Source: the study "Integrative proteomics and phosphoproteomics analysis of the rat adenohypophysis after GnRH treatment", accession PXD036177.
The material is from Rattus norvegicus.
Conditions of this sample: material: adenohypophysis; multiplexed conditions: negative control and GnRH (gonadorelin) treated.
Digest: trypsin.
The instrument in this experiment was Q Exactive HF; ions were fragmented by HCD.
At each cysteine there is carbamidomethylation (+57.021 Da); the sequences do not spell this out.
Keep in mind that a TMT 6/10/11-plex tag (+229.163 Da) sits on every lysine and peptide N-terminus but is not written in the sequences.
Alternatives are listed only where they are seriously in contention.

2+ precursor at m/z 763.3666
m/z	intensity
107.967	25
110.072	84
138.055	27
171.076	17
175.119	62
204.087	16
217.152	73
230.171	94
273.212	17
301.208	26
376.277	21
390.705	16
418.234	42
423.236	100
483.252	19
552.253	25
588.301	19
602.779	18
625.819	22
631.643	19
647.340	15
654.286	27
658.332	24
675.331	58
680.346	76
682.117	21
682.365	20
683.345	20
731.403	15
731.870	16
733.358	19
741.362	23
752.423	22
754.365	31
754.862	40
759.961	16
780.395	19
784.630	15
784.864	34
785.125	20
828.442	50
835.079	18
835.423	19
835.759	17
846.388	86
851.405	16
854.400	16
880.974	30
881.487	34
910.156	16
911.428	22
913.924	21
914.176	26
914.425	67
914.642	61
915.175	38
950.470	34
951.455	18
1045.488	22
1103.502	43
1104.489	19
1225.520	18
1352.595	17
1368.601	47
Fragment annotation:
* 175.119 = y1+
* 423.236 = y3+
* 846.388 = y7+
* 1225.520 = y10+
* 301.208 = b1+
* 680.346 = b4+
* 851.405 = b6+
* 1103.502 = b8+
* 552.253 = b8++
* 602.779 = b9++
* 273.212 = a1+
* 754.365 = p-H2O++
* 754.862 = p-NH3++
* 110.072 = imm. H
* 230.171 = intact tag
Sequence: ATYDGNHDTFR
Reliability: 0.99
Next best: nothing close
Mods: only the fixed ones
Formula: C63[13C]4H97N18[15N]O22
Calculated monoisotopic mass: 1524.7160 Da
Precursor mass error: +1.7 ppm
Bonds covered: 6 of 10
Order taken from the database: T2-D4, G5-N6, H7-D8